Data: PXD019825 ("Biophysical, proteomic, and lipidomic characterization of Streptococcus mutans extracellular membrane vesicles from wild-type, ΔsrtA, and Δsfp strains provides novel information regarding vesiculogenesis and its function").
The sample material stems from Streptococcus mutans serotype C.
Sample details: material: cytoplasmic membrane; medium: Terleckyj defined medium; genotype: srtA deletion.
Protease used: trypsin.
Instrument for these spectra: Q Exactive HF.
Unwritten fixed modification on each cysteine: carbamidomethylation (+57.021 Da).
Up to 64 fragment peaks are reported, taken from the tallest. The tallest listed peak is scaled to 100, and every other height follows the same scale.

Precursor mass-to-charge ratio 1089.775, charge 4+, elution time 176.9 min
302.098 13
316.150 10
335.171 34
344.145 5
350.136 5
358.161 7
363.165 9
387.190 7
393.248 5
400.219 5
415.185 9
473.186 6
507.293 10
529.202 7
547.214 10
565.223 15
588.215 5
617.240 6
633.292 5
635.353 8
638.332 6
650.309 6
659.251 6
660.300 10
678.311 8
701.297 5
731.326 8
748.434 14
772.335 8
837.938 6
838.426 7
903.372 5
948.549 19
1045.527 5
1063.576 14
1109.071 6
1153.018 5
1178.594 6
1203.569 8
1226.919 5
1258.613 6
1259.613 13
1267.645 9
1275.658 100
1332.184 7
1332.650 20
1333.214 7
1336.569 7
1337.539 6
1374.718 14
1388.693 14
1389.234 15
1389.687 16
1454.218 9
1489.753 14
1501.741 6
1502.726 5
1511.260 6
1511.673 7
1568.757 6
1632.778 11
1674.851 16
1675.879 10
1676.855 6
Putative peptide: TGGFSDLADDIEDLMLETTDKWLDGKDVPDDSILQNFVK 99%
PTMs: none
Molecular formula: C191H295N45O69S
Matched intensity: 71%
Fragment annotation:
302.098 13 int(ADD)
316.150 10 int(SDL)
335.171 34 a4
344.145 5 int(DDI)
350.136 5 int(FSD)
358.161 7 int(DIE)
363.165 9 b4
387.190 7 ?
393.248 5 y3
400.219 5 int(GKDV)
415.185 9 ?
473.186 6 int(DDIE)
507.293 10 y4
529.202 7 ?
547.214 10 b6-H2O
565.223 15 b6
588.215 5 ?
617.240 6 ?
633.292 5 ?
635.353 8 y5
638.332 6 y11++
650.309 6 a7
659.251 6 ?
660.300 10 b7-H2O
678.311 8 b7
701.297 5 ?
731.326 8 b8-H2O
748.434 14 y6
772.335 8 ?
837.938 6 y15++
838.426 7 ?
903.372 5 ?
948.549 19 y8
1045.527 5 ?
1063.576 14 y9
1109.071 6 y19++
1153.018 5 ?
1178.594 6 y10
1203.569 8 b33+++
1226.919 5 y32+++
1258.613 6 y11-NH3
1259.613 13 ?
1267.645 9 y22++
1275.658 100 y11
1332.184 7 y23++
1332.650 20 ?
1333.214 7 ?
1336.569 7 b13
1337.539 6 ?
1374.718 14 y12
1388.693 14 y24++
1389.234 15 ?
1389.687 16 ?
1454.218 9 y25++
1489.753 14 y13
1501.741 6 y26-H2O++
1502.726 5 ?
1511.260 6 ?
1511.673 7 ?
1568.757 6 ?
1632.778 11 y28++
1674.851 16 y15
1675.879 10 ?
1676.855 6 ?